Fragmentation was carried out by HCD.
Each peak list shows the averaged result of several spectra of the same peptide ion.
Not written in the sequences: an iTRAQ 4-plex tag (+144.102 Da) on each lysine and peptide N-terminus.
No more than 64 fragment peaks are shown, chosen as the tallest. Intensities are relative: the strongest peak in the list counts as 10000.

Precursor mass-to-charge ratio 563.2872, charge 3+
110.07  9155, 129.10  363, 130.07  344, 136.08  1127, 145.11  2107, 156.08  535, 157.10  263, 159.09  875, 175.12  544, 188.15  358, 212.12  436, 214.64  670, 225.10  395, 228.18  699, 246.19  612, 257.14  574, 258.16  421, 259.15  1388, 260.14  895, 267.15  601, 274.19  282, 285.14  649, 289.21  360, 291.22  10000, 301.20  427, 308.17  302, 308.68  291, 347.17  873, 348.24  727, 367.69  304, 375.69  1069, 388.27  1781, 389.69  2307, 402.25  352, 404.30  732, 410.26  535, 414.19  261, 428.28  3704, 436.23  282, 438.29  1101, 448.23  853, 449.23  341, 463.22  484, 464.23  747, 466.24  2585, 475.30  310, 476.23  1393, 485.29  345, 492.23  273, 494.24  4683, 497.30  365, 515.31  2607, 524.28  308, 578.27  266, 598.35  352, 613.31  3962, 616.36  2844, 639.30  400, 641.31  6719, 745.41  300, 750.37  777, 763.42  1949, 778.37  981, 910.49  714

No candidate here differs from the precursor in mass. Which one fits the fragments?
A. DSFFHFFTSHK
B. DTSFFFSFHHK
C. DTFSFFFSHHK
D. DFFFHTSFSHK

Pick A, DSFFHFFTSHK. The number of matched b and y ions is 17 for A, 5 for B, 4 for C and 7 for D.

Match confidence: confident
Interpreted peaks: 291.22 y1; 428.28 y2; 214.64 y2 2+; 515.31 y3; 258.16 y3 2+; 616.36 y4; 308.68 y4 2+; 763.42 y5; 910.49 y6; 524.28 y7 2+; 260.14 b1; 347.17 b2; 494.24 b3; 641.31 b4; 778.37 b5; 389.69 b5 2+; 463.22 b6 2+; 274.19 y1-NH3; 410.26 y2-H2O; 497.30 y3-H2O; 598.35 y4-H2O; 745.41 y5-H2O; 476.23 b3-H2O; 578.27 b8-H2O 2+; 466.24 a3; 613.31 a4; 750.37 a5; 225.10 SH internal; 257.14 FH-CO internal; 285.14 FH internal; 110.07 immonium H; 145.11 tag ion